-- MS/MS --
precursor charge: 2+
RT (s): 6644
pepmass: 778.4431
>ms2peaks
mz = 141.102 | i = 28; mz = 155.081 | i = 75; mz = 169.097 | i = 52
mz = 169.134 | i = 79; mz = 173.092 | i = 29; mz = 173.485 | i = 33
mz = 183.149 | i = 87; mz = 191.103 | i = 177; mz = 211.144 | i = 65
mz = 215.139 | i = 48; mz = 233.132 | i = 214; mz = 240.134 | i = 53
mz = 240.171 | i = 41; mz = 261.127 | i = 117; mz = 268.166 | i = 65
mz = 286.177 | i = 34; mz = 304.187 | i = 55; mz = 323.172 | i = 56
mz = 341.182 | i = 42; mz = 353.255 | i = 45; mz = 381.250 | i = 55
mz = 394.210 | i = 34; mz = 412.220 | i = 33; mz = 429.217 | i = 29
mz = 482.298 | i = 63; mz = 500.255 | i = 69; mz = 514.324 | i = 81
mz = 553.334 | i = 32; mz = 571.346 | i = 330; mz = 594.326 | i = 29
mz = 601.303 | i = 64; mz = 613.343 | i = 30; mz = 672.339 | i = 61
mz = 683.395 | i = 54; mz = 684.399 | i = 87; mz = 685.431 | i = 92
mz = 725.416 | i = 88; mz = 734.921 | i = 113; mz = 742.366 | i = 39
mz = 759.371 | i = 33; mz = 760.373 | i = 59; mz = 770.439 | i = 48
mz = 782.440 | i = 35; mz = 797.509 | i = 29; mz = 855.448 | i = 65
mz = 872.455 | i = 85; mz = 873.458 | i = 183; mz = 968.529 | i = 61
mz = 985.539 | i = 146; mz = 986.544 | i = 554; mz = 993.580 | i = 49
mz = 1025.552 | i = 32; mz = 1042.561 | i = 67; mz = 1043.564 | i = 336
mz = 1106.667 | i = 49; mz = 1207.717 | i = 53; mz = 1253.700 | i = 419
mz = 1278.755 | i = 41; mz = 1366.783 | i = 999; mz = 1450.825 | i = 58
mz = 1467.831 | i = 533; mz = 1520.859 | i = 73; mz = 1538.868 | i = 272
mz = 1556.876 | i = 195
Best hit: M[Oxidation]LPAATASLLGPLLTA, 0.99
Modified residues: oxidation on M1 | Bond coverage: 11 of 15 | Protein match: Procollagen C-endopeptidase enhancer 1 (PCOLCE, Q15113) | Residues: 1-16 | Measured neutral mass: 1554.872 Da | Stretches of unproven order: M1-L2, P3-A4, P12-L13, T15-A16
Fragment assignments: 191.10 [y2] | 304.19 [y3] | 514.32 [y5] | 571.35 [y6] | 797.51 [y8] | 261.13 [b2] | 429.22 [b4] | 500.26 [b5] | 601.30 [b6] | 672.34 [b7] | 759.37 [b8] | 872.46 [b9] | 985.54 [b10] | 1042.56 [b11] | 173.09 [y2-H2O] | 286.18 [y3-H2O] | 553.33 [y6-H2O] | 233.13 [a2] | 240.13 [int PAA] | 268.17 [int LGP] | 341.18 [int PAAT] | 381.25 [int LLGP] | 412.22 [int PAATA]

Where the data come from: Species: Homo sapiens. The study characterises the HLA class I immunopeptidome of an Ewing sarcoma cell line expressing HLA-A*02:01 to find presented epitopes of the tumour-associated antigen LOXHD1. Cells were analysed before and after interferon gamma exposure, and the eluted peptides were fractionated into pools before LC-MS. Sample details: run type: fraction series; strain: SK-N-MC expressing HLA-A*02:01; material: cells; health: Ewing sarcoma; treatment: untreated; extract: HLA class I peptides (bb7.2 immunoprecipitation); fraction: 4. Keep in mind that nobody digested this sample with a protease before measuring it. Tandem mass spectra were obtained on Orbitrap Fusion.